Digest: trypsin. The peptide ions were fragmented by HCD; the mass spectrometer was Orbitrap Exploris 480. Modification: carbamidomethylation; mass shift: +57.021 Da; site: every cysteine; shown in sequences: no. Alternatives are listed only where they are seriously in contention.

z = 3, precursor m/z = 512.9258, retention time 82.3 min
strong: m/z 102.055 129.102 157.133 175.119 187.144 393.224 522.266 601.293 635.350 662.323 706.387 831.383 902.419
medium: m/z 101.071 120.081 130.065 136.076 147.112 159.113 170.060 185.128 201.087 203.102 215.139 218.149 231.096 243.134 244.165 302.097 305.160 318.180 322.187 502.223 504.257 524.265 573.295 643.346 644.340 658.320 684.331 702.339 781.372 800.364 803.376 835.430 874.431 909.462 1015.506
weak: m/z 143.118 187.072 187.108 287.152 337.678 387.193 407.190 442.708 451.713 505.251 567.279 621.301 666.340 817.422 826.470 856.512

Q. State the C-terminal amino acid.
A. That is arginine (R).

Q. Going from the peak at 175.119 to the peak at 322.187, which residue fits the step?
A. The match is phenylalanine (F): gap 147.068, residue mass 147.068.

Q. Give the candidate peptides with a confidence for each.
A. TERDVTEALEAFR
Assignment confidence: 0.99
Lower-ranked matches: -

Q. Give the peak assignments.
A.
immonium E 102.055
immonium F 120.081
internal AL-CO 157.133
y1 175.119
internal AL 185.128
internal EA 201.087
a2 203.102
internal LE-CO 215.139
b2 231.096
internal LE 243.134
y2-NH3 305.160
y5(2+) 318.180
y2 322.187
y3 393.224
b7-H2O(2+) 407.190
b8-H2O(2+) 442.708
b8(2+) 451.713
b4 502.223
y4-H2O 504.257
y4 522.266
y10-NH3(2+) 567.279
a5 573.295
b5 601.293
y5 635.350
b6-H2O 684.331
b6 702.339
y6 706.387
y7-H2O 817.422
b7 831.383
y7 835.430
a8 874.431
b8 902.419
b9 1015.506

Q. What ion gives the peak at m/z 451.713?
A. The ion b8(2+) gives the peak at m/z 451.713; it corresponds to the first 8 residues (TERDVTEA), charge 2+.